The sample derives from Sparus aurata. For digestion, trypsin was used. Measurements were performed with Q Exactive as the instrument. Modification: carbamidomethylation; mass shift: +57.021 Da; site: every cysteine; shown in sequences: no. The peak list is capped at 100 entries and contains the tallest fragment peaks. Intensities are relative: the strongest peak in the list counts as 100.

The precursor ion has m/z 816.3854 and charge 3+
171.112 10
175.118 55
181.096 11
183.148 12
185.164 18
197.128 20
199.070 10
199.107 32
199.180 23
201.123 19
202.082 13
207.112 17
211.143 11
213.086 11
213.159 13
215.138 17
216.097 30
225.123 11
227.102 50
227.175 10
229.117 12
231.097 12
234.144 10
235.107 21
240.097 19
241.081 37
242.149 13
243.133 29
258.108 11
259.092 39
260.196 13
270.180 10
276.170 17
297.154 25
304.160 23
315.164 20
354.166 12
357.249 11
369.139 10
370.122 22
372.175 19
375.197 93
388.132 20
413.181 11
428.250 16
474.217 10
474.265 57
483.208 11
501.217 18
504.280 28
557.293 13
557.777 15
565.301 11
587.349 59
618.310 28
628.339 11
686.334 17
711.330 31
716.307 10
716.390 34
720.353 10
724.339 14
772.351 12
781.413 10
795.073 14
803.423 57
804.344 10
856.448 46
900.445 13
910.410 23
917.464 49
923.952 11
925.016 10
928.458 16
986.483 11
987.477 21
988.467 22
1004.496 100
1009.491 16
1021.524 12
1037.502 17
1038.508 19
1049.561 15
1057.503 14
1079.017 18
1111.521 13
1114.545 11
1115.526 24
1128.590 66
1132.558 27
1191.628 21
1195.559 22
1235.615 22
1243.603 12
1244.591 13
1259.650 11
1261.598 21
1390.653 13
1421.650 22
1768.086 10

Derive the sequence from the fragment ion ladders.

Precursor m/z 816.3854 at 3+ works out to 2446.134 Da neutral mass.

With water plus a proton (19.018) as the starting point, the y ladder from the C-terminus reads:
y1 175.118: +156.100 = R
y2 304.160: +129.042 = E
y3 375.197: +71.037 = A
y4 474.265: +99.068 = V
y5 587.349: +113.084 = L/I
y6 716.390: +129.041 = E
y7 803.423: +87.033 = S
y8 917.464: +114.041 = N
y9 1004.496: +87.032 = S
y10 1132.558: +128.062 = Q
y11 1261.598: +129.040 = E
Last y ion to MH+: 1185.54 = residues not identified by this step

Stepping through the b ions from the N-terminus, beginning from a proton (1.007):
b? 315.164: +314.157 = a gap that fits K + W, or Q + W (order open)
b? 428.250: +113.086 = L/I
b? 557.293: +129.043 = E
b? 686.334: +129.041 = E
b? 928.458: +242.124 = a gap that fits E + L/I, or K + N (order open)
b? 1057.503: +129.045 = E

Across the two ladders, b 1057.503 to the complement of y 1261.598: 129.05 = E

Partial sequence: [314.157]LEE[242.124]EEEQSNSELVAER. L is written for L/I.

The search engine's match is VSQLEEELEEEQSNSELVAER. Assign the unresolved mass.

- VSQ: calculated 314.159, observed 314.157
- EL: calculated 242.127, observed 242.124
Total: 2446.135 Da calculated, 2446.134 Da from the precursor.

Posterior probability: 99%
Fragment assignments: 175.118 y1; 304.160 y2; 375.197 y3; 474.265 y4; 587.349 y5; 716.390 y6; 803.423 y7; 917.464 y8; 1004.496 y9; 1132.558 y10; 1261.598 y11; 315.164 b3; 428.250 b4; 557.293 b5; 686.334 b6; 928.458 b8; 1057.503 b9; 900.445 y8-NH3; 986.483 y9-H2O; 987.477 y9-NH3; 1114.545 y10-H2O; 1115.526 y10-NH3; 557.777 y10-H2O++; 297.154 b3-H2O; 354.166 int(LEE-H2O); 370.122 int(EEE-H2O); 372.175 int(LEE); 388.132 int(EEE); 501.217 int(LEEE)